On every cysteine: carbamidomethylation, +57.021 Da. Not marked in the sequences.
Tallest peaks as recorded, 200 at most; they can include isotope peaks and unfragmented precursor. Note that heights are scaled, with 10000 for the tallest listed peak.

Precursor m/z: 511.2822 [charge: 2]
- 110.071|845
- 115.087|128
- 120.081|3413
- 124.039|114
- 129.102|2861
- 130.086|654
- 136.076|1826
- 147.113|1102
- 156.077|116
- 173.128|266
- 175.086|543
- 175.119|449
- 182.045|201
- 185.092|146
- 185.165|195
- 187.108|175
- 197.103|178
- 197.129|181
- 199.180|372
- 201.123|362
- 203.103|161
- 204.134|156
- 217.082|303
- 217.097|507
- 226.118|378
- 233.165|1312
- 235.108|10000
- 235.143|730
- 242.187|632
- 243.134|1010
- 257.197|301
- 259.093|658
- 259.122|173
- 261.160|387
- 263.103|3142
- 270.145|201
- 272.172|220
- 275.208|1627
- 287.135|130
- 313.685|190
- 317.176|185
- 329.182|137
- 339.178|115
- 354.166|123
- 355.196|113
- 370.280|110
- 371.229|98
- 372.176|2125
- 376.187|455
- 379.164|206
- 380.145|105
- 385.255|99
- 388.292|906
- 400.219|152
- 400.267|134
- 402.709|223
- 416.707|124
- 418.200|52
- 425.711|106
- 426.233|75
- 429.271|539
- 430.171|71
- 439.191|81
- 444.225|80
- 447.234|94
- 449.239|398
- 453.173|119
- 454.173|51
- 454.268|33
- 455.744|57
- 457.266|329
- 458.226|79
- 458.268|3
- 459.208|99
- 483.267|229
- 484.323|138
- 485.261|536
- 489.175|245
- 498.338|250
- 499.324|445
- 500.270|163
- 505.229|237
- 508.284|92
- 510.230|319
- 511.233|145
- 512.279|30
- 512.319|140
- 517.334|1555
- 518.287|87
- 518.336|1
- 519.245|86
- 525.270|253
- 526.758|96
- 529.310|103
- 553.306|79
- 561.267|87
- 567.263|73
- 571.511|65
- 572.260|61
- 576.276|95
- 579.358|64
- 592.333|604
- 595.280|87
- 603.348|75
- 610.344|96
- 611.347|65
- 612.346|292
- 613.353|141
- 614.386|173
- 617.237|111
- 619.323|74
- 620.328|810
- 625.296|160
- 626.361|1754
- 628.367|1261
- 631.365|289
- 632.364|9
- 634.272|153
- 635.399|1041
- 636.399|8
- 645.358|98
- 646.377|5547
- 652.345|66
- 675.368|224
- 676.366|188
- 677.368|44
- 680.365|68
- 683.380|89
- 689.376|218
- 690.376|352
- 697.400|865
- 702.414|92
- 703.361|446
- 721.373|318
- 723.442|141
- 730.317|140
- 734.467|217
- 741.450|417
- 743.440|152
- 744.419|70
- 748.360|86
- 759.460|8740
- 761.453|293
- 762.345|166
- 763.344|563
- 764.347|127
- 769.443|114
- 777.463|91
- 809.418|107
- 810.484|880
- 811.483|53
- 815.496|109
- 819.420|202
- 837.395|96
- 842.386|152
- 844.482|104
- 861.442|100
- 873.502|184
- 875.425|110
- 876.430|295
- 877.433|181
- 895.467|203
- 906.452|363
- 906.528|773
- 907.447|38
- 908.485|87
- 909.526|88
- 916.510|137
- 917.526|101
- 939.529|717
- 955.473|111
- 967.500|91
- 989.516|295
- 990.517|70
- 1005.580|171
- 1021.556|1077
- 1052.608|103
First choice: DFLEEIKK
Probability correct: 99%
Modified residues: none; Elemental formula: C47H76N10O15; Theoretical neutral mass: 1020.5492 Da; Matched intensity: 62%; Bonds covered: 7 of 7; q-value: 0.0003
Annotation:
a2	235.108
y6	759.460
y5	646.377
imm F	120.081
b2	263.103
y1-18	129.102
int. LEE	372.176
y2	275.208
y4	517.334
int. FL-28	233.165
y5-18	628.367
y1	147.113
parent	1021.556
int. LE	243.134
y3	388.292
y7	906.528
int. EE	259.093
y1-17	130.086
int. IK	242.187
int. LEEI	485.261
b3	376.187
y4-18	499.324
y6-18	741.450
int. FL	261.160
y2-18	257.197
b4	505.229
int. EEIK	500.270
b5	634.272
int. LEE-18	354.166
y3-18	370.280
y6-18^2	371.229
int. FLEE	519.245
y4 M+1	518.336

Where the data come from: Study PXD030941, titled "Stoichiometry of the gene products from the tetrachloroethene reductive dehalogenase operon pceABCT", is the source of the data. The peptides result from digestion with trypsin. The measurements were made on Orbitrap Exploris 480.